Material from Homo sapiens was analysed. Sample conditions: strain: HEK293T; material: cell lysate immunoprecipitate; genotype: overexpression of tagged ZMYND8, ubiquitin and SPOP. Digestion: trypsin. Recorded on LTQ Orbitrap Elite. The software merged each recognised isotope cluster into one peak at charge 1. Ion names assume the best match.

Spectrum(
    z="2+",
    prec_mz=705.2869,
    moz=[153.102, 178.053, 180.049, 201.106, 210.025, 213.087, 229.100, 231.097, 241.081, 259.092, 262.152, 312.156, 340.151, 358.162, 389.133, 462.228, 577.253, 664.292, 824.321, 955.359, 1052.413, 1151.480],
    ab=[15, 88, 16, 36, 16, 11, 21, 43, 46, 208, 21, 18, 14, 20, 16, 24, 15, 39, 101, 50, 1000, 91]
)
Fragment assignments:
y2 262.152
y4 462.228
y5 577.253
y6 664.292
y7 824.321
y8 955.359
y9 1052.413
y10 1151.480
b2 259.092
b3 358.162
b2-H2O 241.081
b3-H2O 340.151
a2 231.097
internal PM-CO 201.106
internal PM 229.100
internal PMC(cam) 389.133
First choice: EEVPMC(cam)SDAESR, firm, 99%
Molecular formula: C54H88N16O24S2 | Mass error: -0.4 ppm | Matched intensity: 91% | Backbone bonds with an ion: 8 of 11 | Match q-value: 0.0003 | Precursor neutral mass: 1408.559 Da | Order taken from the database: A9-E10, S11-R12